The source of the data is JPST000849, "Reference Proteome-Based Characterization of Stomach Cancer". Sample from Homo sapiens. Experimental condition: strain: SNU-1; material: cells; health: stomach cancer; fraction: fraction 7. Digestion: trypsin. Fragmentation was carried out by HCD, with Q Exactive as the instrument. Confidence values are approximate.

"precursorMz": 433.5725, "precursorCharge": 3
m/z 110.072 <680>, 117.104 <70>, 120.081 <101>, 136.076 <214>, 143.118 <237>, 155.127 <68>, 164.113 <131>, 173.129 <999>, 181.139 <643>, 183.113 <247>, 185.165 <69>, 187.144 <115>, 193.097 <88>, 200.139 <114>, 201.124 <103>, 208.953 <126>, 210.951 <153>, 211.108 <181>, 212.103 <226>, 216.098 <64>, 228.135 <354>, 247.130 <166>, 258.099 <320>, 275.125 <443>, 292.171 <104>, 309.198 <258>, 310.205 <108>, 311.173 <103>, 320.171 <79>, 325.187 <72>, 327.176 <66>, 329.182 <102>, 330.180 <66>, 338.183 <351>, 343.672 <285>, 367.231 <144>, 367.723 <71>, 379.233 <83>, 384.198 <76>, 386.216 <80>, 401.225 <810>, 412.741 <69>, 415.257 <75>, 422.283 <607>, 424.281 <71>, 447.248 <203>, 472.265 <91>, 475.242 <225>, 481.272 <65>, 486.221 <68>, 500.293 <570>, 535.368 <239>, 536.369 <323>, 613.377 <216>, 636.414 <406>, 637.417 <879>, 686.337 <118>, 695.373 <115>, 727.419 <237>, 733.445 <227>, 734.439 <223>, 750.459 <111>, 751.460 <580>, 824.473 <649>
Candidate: SLHHPNIVGYR(+6)
Posterior probability: 0.99
PTMs: a heavy SILAC label on R11
Theoretical neutral mass: 1297.6987 Da
Precursor mass error: -2.3 ppm
Explained intensity: 56%
Cleavages seen: 8 of 10
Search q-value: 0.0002
Taxon: Homo sapiens
Measured neutral mass: 1297.696 Da
Residues the ladder does not order: S1-L2, G9-Y10
Marked peaks: immonium H = 110.072 | immonium Y = 136.076 | y1-NH3 = 164.113 | a2 = 173.129 | y1 = 181.139 | b2-H2O = 183.113 | int NI-CO = 200.139 | b2 = 201.124 | int PN = 212.103 | int NI = 228.135 | int HH-CO = 247.130 | int HH = 275.125 | b3-H2O = 320.171 | int PNI = 325.187 | y2-NH3 = 327.176 | b3 = 338.183 | b6 2+ = 343.672 | y3-NH3 = 384.198 | y3 = 401.225 | y7 2+ = 412.741 | a4 = 447.248 | b4 = 475.242 | y8 2+ = 481.272 | int HHPN = 486.221 | y4 = 500.293 | y5 = 613.377 | b6 = 686.337 | y6 = 727.419 | y7 = 824.473